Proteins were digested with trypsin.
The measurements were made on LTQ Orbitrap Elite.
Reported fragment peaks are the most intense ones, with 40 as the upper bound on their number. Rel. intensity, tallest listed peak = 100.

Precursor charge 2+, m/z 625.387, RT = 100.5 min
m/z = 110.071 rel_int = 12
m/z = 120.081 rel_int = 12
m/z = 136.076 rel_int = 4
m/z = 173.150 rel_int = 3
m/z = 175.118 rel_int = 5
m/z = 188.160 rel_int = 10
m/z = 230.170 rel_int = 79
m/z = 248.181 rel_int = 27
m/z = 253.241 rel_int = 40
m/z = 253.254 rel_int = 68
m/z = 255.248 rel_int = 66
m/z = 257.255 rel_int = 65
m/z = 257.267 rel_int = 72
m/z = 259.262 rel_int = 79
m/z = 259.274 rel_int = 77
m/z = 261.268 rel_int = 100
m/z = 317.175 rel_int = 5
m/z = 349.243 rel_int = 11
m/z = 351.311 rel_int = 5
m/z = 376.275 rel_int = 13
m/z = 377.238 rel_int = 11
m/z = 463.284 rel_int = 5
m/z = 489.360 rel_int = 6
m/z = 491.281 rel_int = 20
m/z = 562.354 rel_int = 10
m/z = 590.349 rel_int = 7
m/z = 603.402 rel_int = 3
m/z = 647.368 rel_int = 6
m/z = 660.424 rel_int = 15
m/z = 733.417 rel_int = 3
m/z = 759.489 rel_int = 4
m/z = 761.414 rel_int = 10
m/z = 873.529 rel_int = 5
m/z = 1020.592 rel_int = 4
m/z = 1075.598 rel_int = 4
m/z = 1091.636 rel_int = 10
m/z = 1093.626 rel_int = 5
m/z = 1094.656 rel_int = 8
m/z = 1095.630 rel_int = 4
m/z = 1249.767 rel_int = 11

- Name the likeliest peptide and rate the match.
  1) (+229.16)-FNVGNLK(+229.16) [99%]

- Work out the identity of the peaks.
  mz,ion
230.17,intact tag
491.28,b2
660.42,y4
376.28,y1
120.08,F immonium
349.24,a1
1249.77,precursor
377.24,b1
761.41,b5
562.35,a3
590.35,b3
489.36,y2
647.37,b4
873.53,y6
463.28,a2
759.49,y5
733.42,a5
603.40,y3